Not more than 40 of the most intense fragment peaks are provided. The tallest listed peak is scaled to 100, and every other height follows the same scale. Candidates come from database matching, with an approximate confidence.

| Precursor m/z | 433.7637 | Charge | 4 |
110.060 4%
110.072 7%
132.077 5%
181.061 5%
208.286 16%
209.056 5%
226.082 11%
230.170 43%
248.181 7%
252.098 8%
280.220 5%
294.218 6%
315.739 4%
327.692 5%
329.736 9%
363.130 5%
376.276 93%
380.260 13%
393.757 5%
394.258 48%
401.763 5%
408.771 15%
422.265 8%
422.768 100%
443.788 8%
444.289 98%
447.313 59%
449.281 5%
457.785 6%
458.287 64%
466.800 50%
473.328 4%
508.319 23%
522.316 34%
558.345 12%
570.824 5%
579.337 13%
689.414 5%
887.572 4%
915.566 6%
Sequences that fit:
#1 [TMT6plex]-K[TMT6plex]AEGAQNQAK[TMT6plex] - 0.99
Mods: a TMT 6/10/11-plex tag on the N-terminus, a TMT 6/10/11-plex tag on K1 and a TMT 6/10/11-plex tag on K10; Formula: C66[13C]12H133N18[15N]3O22; Calculated monoisotopic mass: 1731.0248 Da; Mass error: +0.5 ppm; Cleavages seen: 9 of 9; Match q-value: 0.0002; Order taken from the database: none
Labelled peaks: 376.276 [y1]; 447.313 [y2]; 689.414 [y4]; 294.218 [b1^2]; 329.736 [b2^2]; 394.258 [b3^2]; 422.768 [b4^2]; 915.566 [b5]; 458.287 [b5^2]; 522.316 [b6^2]; 579.337 [b7^2]; 558.345 [y3-NH3]; 449.281 [b5-H2O^2]; 570.824 [b7-NH3^2]; 887.572 [a5]; 230.170 [intact tag]

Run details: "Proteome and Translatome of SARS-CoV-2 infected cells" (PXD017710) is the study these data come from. organism=Homo sapiens. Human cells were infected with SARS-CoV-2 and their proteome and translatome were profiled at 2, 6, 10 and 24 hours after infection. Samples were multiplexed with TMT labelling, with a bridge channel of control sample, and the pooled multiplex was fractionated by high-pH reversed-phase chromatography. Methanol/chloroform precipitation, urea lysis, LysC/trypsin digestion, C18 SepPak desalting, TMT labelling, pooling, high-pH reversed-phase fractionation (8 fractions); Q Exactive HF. Sample conditions: run type: fraction series; material: cells; fraction: 5. enzyme=trypsin. Acquisition details: instrument Q Exactive HF, fragmentation HCD.